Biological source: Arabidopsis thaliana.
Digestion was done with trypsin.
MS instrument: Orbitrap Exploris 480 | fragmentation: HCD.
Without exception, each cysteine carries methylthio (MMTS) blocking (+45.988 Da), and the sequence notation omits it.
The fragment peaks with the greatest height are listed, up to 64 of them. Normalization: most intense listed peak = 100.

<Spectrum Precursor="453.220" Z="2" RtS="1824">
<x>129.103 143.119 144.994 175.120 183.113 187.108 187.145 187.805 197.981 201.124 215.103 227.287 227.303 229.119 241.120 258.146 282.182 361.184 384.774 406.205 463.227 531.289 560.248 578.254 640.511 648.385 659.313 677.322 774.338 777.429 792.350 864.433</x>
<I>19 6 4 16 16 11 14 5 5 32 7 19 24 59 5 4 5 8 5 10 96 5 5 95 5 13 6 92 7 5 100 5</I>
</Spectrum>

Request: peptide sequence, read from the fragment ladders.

The precursor at m/z 453.220, charge 2+, has a neutral mass of 904.425 Da.

The y ladder begins at 19.018 (water plus a proton) and is read from the C-terminus:
y1 175.120: +156.102 = R
y? 406.205: +231.085 = an unresolved gap
y? 463.227: +57.022 = G
y? 578.254: +115.027 = D
y? 677.322: +99.068 = V
y? 792.350: +115.028 = D
Going from the last y ion to the whole peptide (MH+): 113.08 = L/I

Partial sequence: LDVDG(231.085 Da)R. I and L are not distinguished.

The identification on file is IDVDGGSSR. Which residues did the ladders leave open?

231.085 Da is GSS, whose residues add up to 231.086.
Its calculated mass is 904.425 Da, and the precursor gives 904.425.

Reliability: 99%
Ions assigned:
792.350,y8
463.227,y5
578.254,y6
677.322,y7
229.119,b2
201.124,a2
175.120,y1
187.108,internal DV-CO
406.205,y4
774.338,y8-H2O
215.103,internal DV
659.313,y7-H2O
560.248,y6-H2O